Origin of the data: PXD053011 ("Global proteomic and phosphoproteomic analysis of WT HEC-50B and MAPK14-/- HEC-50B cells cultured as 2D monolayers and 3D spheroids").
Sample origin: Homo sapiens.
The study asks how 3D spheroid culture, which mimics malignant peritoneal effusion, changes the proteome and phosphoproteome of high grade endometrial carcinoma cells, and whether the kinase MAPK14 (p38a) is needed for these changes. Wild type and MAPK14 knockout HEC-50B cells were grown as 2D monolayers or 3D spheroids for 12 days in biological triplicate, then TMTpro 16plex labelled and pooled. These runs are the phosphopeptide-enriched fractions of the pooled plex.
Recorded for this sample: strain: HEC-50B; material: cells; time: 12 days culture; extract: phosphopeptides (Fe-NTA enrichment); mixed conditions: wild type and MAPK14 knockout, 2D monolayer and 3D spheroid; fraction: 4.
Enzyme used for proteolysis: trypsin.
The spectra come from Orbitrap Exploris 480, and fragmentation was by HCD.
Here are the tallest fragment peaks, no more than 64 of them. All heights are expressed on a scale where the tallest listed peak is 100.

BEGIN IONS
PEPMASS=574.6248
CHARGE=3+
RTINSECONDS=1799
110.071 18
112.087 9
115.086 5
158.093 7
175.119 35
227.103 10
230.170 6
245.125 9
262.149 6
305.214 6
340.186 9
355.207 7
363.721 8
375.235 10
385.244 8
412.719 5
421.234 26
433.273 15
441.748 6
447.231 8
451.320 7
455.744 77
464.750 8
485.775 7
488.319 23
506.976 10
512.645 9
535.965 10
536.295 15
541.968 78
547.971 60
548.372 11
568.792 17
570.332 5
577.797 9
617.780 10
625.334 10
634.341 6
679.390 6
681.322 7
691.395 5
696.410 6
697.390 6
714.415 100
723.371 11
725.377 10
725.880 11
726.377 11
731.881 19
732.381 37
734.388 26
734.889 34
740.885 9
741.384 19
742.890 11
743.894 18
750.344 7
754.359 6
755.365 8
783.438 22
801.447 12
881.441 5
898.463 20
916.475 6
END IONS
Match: (tmtpro)-QHRDS(ph)PEILSR
Chance of being right: 0.99
Modifications: a TMTpro tag on the N-terminus and phosphorylation on S5
Molecular formula: C63[13C]7H118N21[15N]2O25P
Mass error: -3.3 ppm
Intensity explained: 55%
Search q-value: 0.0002
Protein: Alsin (ALS2, Q96Q42)
Organism: Homo sapiens
Annotated peaks:
immonium H: 110.071
immonium R-NH3: 112.087
y1-NH3: 158.093
y1: 175.119
int(PE): 227.103
y2-NH3: 245.125
y2: 262.149
whole tag: 305.214
int(PEI): 340.186
b3-NH3 2+: 355.207
b3 2+: 363.721
y3: 375.235
b4-NH3 2+: 412.719
b4 2+: 421.234
b1: 433.273
b5-H3PO4 2+: 455.744
y4: 488.319
prec-H3PO4 3+: 541.968
b7-H3PO4 2+: 568.792
b2: 570.332
b7 2+: 617.780
b8-H3PO4 2+: 625.334
y6-H2O: 696.410
y6-NH3: 697.390
y6: 714.415
y7-H3PO4: 783.438
y8-H3PO4: 898.463